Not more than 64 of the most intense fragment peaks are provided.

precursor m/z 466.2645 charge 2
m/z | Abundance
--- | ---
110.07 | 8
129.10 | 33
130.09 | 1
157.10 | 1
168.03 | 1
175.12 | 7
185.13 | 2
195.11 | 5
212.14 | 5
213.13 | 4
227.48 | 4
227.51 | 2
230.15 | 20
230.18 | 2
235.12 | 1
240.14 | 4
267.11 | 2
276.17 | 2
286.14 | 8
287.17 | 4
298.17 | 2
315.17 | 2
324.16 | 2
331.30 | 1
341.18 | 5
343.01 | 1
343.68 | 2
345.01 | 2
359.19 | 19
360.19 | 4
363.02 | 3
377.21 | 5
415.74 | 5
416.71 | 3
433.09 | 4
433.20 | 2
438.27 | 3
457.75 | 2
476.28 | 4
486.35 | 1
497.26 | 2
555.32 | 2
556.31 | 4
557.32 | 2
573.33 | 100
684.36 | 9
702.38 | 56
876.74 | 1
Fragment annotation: 175.12 -> y1; 276.17 -> y2; 377.21 -> y3; 476.28 -> y4; 573.33 -> y5; 287.17 -> y5^2; 702.38 -> y6; 415.74 -> y7^2; 230.15 -> b2; 359.19 -> b3; 555.32 -> b5; 360.19 -> y3-17; 556.31 -> y5-17; 684.36 -> y6-18; 212.14 -> b2-18; 213.13 -> b2-17; 341.18 -> b3-18; 457.75 -> precursor-17^2; 298.17 -> int PVT
Proposed peptide: TKEPVTTR
P(correct): 99%
Modifications: none; Molecular formula: C39H70N12O14; Calculated monoisotopic mass: 930.5134 Da; Matched intensity: 71%; Order not fixed by the main ion series: none

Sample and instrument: The sample under study is from Bos taurus. Sample details: strain: Holstein; material: rumen epithelium. Proteins were digested with trypsin. Peptides were fragmented with HCD and the spectra were recorded on Q Exactive HF.